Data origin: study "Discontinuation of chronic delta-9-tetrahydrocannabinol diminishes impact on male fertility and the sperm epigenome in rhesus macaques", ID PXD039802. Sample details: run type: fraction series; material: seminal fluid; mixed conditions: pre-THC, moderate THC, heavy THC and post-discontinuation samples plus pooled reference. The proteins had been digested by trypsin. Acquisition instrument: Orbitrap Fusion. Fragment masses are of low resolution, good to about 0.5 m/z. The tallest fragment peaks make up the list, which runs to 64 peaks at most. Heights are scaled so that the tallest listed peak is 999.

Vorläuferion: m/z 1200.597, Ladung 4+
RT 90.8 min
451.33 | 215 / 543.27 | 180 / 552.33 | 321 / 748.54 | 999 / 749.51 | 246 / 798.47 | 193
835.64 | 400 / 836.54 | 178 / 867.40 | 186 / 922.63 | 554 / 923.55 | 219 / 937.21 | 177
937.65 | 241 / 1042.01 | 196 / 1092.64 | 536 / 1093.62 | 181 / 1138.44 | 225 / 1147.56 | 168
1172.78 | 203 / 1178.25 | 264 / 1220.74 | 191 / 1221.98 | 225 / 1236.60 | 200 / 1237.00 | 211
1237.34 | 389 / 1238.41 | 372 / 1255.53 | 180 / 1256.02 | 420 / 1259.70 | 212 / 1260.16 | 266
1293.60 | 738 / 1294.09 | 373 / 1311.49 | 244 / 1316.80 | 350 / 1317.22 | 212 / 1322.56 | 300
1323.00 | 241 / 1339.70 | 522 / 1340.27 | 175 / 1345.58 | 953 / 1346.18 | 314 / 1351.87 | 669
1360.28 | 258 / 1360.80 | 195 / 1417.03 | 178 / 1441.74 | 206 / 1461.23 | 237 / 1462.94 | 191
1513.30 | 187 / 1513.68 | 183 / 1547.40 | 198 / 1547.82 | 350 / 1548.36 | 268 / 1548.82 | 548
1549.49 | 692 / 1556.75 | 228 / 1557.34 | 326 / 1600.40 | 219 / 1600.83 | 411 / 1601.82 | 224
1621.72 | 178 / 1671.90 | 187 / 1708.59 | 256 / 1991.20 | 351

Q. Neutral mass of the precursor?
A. Taking the proton mass 1.00728 off the m/z and then multiplying by 4 gives 4798.359 Da.

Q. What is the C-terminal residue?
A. Lysine, i.e. K.

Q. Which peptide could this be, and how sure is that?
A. [+304.2071]-DNTYSLSSTLTLSSTDYQSHNVYAC[+57.0215]EVTHQGLSSPVTK[+304.2071]
Posterior probability: 0.99
Runners-up: nothing close

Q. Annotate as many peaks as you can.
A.
451.33,y1
552.33,y2
748.54,y4
749.51,y4 M+1
798.47,b4
835.64,y5
836.54,y5 M+1
867.40,b5-H2O
922.63,y6
923.55,y6 M+1
937.21,y22 3+
1092.64,y8
1093.62,y8 M+1
1147.56,y18 2+
1172.78,b8
1220.74,y9
1237.00,b30 3+
1256.02,b31 3+
1259.70,y20 2+
1293.60,b32 3+
1322.56,b33 3+
1360.28,b22 2+
1417.03,b36 3+ or y36-H2O 3+
1441.74,b23 2+
1462.94,y23 2+
1513.30,y24 2+
1556.75,y25 2+
1600.40,y26 2+
1621.72,b26 2+
1991.20,b16

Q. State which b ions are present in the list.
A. b4, b8, b16, b22, b23, b26, b30, b31, b32 and b33.

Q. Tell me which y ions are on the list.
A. y1, y2, y4, y5, y6, y8, y9, y18, y20, y22, y23, y24, y25 and y26.

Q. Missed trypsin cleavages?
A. None.

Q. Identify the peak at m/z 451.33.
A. m/z: 451.33 | Ion: y1 | Description: the last residue (K), charge 1+